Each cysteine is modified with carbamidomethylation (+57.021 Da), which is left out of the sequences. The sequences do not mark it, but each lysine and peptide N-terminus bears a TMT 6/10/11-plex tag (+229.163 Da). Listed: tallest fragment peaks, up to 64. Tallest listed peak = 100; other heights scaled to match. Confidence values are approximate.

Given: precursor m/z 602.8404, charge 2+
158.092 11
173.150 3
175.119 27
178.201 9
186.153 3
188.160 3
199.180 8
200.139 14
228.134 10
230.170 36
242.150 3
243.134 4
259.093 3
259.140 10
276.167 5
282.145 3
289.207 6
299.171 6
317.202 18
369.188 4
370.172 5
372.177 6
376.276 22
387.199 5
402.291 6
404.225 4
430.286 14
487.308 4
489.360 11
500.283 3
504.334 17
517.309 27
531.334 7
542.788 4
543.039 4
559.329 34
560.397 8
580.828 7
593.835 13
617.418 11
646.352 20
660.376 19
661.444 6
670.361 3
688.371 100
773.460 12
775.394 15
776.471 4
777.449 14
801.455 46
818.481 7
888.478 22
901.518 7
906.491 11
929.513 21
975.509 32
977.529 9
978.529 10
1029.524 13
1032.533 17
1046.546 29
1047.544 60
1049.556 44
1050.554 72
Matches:
1) SLEELQTR - 99%
Chemical formula: C48[13C]4H90N13[15N]O18
Monoisotopic mass: 1203.6662 Da
Precursor error: +0.0 ppm
Explained intensity: 51%
Cleavages seen: 7 of 7
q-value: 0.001
Precursor neutral mass: 1203.666 Da
Termini: one end was not made by the enzyme
Order not fixed by the main ion series: none
Fragment ions: 175.119 y1 +R | 276.167 y2 +T | 404.225 y3 +Q | 517.309 y4 +L | 646.352 y5 +E | 775.394 y6 +E | 888.478 y7 +L | 317.202 b1 +S | 430.286 b2 +L | 559.329 b3 +E | 688.371 b4 +E | 801.455 b5 +L | 929.513 b6 +Q | 158.092 y1-NH3 | 259.140 y2-NH3 | 387.199 y3-NH3 | 500.283 y4-NH3 | 670.361 b4-H2O | 289.207 a1 | 402.291 a2 | 531.334 a3 | 660.376 a4 | 773.460 a5 | 901.518 a6 | 593.835 parent-H2O(2+) | 242.150 LQ internal | 243.134 LE internal | 259.093 EE internal | 372.177 LEE internal | 230.170 whole tag

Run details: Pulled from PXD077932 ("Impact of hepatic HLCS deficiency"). Organism: Mus musculus. The sample: run type: fraction series; material: liver; genotype: Hlcs floxed; time: 24 h fasted; tmt mix: eGFP-injected control and iCre-injected Hlcs liver knockout; fraction: 18. Protease used: trypsin. Precursors were fragmented using HCD; instrument: Orbitrap Fusion Lumos.